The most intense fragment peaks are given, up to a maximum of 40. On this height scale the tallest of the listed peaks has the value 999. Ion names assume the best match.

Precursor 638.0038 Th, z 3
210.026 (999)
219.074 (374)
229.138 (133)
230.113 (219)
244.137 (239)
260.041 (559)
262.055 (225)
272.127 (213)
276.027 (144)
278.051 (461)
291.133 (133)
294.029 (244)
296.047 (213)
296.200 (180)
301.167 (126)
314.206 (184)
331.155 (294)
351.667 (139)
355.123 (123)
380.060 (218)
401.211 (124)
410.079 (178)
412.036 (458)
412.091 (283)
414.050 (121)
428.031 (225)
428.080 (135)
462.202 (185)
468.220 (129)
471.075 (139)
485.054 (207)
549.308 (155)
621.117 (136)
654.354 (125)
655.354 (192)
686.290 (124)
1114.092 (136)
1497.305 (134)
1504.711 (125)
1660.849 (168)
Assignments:
331.16: b4
230.11: b3
ID: SAATILEVNNVEVIM(+15.99)HR
Assignment confidence: 0.60
Competing matches: none
Neutral mass: 1910.990 Da

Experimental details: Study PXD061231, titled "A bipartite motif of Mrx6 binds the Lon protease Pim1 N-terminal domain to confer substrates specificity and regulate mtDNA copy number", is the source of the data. Derived from Saccharomyces cerevisiae. Recorded for this sample: material: mitochondria. Digest: trypsin. The spectra were recorded on impact II. Where isotope peaks gave a fragment's charge, it was converted to its singly charged m/z.